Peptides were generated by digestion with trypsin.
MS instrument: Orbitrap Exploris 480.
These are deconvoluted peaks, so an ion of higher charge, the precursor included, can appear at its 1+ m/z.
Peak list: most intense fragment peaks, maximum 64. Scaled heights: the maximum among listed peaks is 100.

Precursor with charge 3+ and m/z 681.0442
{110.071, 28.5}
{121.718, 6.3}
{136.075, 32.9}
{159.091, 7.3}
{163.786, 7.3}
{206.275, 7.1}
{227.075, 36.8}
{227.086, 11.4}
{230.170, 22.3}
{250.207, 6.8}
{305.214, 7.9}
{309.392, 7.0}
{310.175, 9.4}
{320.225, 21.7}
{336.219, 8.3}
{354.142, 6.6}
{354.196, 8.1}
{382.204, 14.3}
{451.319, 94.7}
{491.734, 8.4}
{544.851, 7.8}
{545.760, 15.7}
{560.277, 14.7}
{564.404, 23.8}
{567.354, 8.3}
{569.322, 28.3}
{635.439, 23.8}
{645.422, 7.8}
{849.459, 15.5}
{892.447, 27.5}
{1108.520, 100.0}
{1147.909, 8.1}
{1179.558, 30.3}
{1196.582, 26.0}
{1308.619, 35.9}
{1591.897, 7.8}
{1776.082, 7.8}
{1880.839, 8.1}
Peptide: [TMTpro]-TYHGETDAQVAIK[TMTpro] 99%
Formula: C78[13C]14H147N19[15N]4O28
Intensity explained: 57%
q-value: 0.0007
Precursor neutral mass: 2040.111 Da
Order not fixed by the main ion series: T1-Y2, H3-G4, T6-D7, Q9-V10
Annotated peaks: imm. H (110.071), imm. Y (136.075), tag ion (305.214), b4 2+ (382.204), y1 (451.319), b7-H2O 2+ (545.760), y2 (564.404), b2 (569.322), y3 (635.439), b5 (892.447), b7 (1108.520), b8 (1179.558)